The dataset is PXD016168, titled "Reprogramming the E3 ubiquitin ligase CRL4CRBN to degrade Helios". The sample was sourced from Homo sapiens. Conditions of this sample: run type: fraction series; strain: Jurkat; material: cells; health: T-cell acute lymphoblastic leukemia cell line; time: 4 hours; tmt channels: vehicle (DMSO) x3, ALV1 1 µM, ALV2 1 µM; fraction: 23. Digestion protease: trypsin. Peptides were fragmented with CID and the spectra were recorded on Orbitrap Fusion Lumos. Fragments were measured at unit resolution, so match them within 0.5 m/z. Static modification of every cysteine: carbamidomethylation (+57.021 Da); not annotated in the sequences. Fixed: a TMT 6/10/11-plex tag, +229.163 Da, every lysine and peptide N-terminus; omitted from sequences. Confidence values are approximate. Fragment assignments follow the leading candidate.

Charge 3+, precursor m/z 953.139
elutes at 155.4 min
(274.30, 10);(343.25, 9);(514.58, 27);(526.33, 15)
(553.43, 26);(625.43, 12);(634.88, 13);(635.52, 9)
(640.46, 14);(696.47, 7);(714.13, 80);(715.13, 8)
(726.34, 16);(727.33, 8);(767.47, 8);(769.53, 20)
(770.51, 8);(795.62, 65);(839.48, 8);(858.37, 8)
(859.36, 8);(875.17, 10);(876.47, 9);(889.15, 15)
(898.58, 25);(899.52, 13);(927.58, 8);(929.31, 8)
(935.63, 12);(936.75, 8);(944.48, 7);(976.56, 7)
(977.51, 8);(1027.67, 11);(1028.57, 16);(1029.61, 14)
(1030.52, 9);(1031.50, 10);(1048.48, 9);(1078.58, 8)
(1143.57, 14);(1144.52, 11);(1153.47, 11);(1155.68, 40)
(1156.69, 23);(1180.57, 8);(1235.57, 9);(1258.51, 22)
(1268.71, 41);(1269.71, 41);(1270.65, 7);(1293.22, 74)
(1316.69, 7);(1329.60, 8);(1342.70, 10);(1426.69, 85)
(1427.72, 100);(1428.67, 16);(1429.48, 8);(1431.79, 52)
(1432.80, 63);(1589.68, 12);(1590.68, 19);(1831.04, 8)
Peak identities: {"274.30": "y2", "526.33": "y4", "625.43": "y5", "696.47": "y6", "767.47": "y7", "927.58": "y8", "1028.57": "y9", "1143.57": "y10", "1329.60": "y11", "1426.69": "y12", "714.13": "y12++", "1589.68": "y13", "795.62": "y13++", "1831.04": "y15", "1153.47": "y19++", "1258.51": "y21++", "839.48": "y21+++", "343.25": "b1", "553.43": "b3", "640.46": "b4", "769.53": "b5", "898.58": "b6", "1027.67": "b7", "1155.68": "b8", "1268.71": "b9", "634.88": "b9++", "1431.79": "b10", "858.37": "b12++", "1235.57": "b19++", "770.51": "b5 13C", "899.52": "b6 13C", "1144.52": "y10 13C", "1156.69": "b8 13C"}
Candidates, best first:
1) LPISEEEQIYPWDTCAAVHDVR (near certain, 99%)
Mods: only the fixed ones
Molecular formula: C124[13C]4H194N31[15N]O40S
Intensity explained: 56%
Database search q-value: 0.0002
Residues whose order the peaks leave open: P2-I3, V21-R22